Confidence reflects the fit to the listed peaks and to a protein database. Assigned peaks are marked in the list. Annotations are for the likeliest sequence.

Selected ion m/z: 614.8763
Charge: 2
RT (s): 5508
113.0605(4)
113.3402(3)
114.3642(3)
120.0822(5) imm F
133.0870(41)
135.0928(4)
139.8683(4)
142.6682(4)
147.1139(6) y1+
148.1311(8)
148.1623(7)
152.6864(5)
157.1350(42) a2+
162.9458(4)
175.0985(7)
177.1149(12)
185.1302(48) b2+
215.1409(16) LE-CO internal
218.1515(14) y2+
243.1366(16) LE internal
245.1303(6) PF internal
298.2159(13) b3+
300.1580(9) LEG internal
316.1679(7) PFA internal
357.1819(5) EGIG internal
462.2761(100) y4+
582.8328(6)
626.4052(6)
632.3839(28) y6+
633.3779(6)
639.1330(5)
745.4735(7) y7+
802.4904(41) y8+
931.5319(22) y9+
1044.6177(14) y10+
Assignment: ALLEGIGIPFAK
Confidence: secure, 99%
Calculated mass: 1227.7227 Da; Precursor mass error: +12.5 ppm; Intensity explained: 75%; Bonds covered: 8 of 11; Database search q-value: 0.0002

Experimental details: Proteolysis was carried out with trypsin. Which instrument and fragmentation? Orbitrap Fusion and HCD.